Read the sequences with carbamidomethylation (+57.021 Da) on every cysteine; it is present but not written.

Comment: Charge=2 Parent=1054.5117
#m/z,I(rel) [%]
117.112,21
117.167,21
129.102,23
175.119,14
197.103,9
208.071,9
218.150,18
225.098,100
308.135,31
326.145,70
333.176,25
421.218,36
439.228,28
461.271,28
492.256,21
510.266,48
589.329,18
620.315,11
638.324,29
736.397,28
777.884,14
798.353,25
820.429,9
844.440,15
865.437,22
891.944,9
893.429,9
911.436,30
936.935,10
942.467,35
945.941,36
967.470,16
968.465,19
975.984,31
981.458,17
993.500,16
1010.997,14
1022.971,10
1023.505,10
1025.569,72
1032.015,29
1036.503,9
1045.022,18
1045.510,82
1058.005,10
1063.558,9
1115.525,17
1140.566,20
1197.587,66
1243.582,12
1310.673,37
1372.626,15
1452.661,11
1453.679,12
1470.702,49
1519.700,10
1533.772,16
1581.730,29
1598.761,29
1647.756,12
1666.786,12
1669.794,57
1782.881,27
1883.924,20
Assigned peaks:
- 129.102: y1-H2O
- 197.103: a2
- 218.150: y2
- 225.098: b2
- 308.135: b3-H2O
- 326.145: b3
- 333.176: y3
- 421.218: b4-H2O
- 439.228: b4
- 461.271: y4
- 492.256: b5-H2O
- 510.266: b5
- 589.329: y5
- 620.315: b6-H2O
- 638.324: b6
- 736.397: y6
- 798.353: b7
- 865.437: y7
- 891.944: y15++
- 893.429: b8-H2O
- 911.436: b8
- 936.935: b16-H2O++
- 942.467: y16++
- 945.941: b16++
- 968.465: b9
- 981.458: b17++
- 993.500: y8
- 1010.997: y17++
- 1045.510: precursor-H2O++
- 1115.525: b10
- 1140.566: y9
- 1197.587: y10
- 1243.582: b11
- 1310.673: y11
- 1372.626: b12
- 1453.679: y12-NH3
- 1470.702: y12
- 1519.700: b13
- 1581.730: y13-NH3
- 1598.761: y13
- 1647.756: b14
- 1669.794: y14
- 1782.881: y15
- 1883.924: y16
Candidates, best first:
#1 SHTLAQCLGFQEFQKDAK: confident
Modified residues: only the fixed ones; Mass error: -3.2 ppm; Share of listed intensity explained: 78%; Bond coverage: 17 of 17; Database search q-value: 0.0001; From protein: Spectrin beta chain, erythrocytic (SPTB, P11277); Protein positions: 1161-1178; Order not fixed by the main ion series: none

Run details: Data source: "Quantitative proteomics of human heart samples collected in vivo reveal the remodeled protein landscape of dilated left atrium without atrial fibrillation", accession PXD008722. Source organism: Homo sapiens. Sample details: material: right atrium biopsy; clinical group: mitral valve regurgitation; fraction: 3. Protein digestion was performed with trypsin. MS/MS on Q Exactive, fragmentation by HCD.